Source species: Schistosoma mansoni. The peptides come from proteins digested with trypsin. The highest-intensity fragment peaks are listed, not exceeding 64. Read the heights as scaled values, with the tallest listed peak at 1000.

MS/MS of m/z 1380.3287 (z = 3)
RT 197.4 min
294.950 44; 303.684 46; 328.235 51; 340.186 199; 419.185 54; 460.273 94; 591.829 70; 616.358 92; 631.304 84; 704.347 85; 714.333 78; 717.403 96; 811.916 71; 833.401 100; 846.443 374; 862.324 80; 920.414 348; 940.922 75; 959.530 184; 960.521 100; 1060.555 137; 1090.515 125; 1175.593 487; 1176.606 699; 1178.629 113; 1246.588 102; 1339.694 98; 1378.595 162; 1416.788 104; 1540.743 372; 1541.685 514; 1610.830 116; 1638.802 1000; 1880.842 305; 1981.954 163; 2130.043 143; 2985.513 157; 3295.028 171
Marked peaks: y_4 at 460.273, y_6 at 704.347, y_7 at 833.401, y_8 at 920.414, y_10 at 1090.515, y_13 at 1378.595, y_14 at 1541.685, y_17 at 1880.842, y_17²⁺ at 940.922, b_6 at 616.358, b_7 at 717.403, b_8 at 846.443, b_9 at 959.530, b_10 at 1060.555, b_11 at 1175.593, b_15 at 1638.802, int. PLE at 340.186, int. PLEYGA at 631.304, b_11 M+1 at 1176.606
Possible sequences:
1. RLFAGATELTDYSNVATTVFTPLEYGAC(cam)GLSEEDAIEK | 0.90
Theoretical neutral mass: 4137.9729 Da
Matched intensity: 71%
Cleavages seen: 15 of 37
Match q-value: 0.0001
Observed mass: 4137.964 Da